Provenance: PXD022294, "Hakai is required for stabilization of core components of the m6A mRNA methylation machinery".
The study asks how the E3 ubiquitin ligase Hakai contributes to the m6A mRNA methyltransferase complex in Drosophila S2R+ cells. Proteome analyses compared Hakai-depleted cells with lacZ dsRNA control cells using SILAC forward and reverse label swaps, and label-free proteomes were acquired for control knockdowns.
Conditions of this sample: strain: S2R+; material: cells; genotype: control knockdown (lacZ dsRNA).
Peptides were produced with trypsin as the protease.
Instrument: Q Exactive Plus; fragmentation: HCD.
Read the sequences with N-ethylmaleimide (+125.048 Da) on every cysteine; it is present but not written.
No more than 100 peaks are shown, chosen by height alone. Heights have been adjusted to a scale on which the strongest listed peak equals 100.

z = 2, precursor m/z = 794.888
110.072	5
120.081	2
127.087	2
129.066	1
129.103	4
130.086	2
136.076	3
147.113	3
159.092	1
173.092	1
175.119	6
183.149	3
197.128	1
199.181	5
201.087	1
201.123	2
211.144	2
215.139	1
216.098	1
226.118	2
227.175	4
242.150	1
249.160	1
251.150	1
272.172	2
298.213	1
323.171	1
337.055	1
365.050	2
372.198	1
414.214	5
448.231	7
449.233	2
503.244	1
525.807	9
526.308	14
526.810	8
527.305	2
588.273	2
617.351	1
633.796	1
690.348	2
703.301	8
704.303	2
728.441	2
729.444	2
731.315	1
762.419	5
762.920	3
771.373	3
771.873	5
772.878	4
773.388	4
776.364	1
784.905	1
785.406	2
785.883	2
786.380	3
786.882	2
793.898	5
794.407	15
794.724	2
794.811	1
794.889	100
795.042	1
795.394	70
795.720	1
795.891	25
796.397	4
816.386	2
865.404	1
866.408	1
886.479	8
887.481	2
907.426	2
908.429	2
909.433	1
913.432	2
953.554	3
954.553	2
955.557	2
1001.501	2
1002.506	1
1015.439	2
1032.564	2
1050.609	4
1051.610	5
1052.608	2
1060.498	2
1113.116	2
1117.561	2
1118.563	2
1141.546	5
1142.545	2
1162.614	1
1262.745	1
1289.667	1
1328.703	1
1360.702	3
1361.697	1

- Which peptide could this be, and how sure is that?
  TNRTDDLPLDWSR
How sure: 99%

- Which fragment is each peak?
  y1 +R = 175.12, y3 +WS = 448.23, y6 +PLD = 773.39, y7 +L = 886.48, y8 +D = 1001.50, b2 +TN = 216.10, b3 +R = 372.20, b5 +TD = 588.27, b6 +D = 703.30, b7 +L = 816.39, b8 +P = 913.43, b10 +LD = 1141.55, p-H2O(2+) = 785.88, p-NH3(2+) = 786.38, p(2+) = 794.89, immonium W = 159.09, y3+i = 449.23, b6+i = 704.30, p-NH3(2+)+i = 786.88, p(2+)+i = 795.39, p(2+)+2i = 795.89, p(2+)+3i = 796.40, y7+i = 887.48, y8+i = 1002.51, b10+i = 1142.55

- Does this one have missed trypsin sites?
  Uncut after R3; total 1.

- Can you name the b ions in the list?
  b2, b3, b5, b6, b7, b8 and b10.